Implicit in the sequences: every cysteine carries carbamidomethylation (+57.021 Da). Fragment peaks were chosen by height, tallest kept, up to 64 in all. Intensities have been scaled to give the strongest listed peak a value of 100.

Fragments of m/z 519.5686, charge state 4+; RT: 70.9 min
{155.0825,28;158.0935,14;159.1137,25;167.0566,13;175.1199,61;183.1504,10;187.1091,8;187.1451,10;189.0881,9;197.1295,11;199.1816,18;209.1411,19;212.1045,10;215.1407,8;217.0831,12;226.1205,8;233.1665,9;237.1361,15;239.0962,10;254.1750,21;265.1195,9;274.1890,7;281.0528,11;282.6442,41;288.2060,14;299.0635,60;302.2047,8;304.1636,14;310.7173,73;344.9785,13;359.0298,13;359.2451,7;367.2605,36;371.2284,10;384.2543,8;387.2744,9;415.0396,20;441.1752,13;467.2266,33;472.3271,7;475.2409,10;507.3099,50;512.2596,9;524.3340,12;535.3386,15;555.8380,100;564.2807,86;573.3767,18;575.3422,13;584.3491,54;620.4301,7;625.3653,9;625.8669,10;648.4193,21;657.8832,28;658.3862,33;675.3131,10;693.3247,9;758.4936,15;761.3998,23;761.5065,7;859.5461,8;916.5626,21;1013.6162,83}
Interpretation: HVKGILLFGPPGTGKTLIAR
P(correct): 0.99
Modifications: none
Molecular formula: C97H163N27O23
Monoisotopic mass: 2074.2415 Da
Precursor mass error: +1.8 ppm
Backbone bonds with an ion: 14 of 19
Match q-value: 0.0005
Stretches of unproven order: H1-V2, K3-I5, G14-K15, I18-A19
Ions assigned: 155.08 -> internal GP | 158.09 -> y1-NH3+ | 175.12 -> y1+ | 187.15 -> internal TL-CO | 197.13 -> internal TL-H2O | 209.14 -> a2+ | 215.14 -> internal TL | 237.14 -> b2+ | 359.25 -> y3+ | 472.33 -> y4+ | 507.31 -> y10++ | 535.34 -> b5+ | 555.84 -> y11++ | 573.38 -> y5+ | 575.34 -> y12-H2O++ | 584.35 -> y12++ | 620.43 -> a6+ | 648.42 -> b6+ | 657.88 -> y13++ | 658.39 -> y13++ iso1 | 758.49 -> y7+ | 761.51 -> b7+ | 859.55 -> y8+ | 916.56 -> y9+ | 1013.62 -> y10+

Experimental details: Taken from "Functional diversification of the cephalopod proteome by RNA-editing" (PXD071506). Organisms in this study: Homo sapiens and Doryteuthis pealeii. Proteins were digested with trypsin. For these measurements the instrument was Orbitrap Exploris 480 and fragmentation was done by HCD.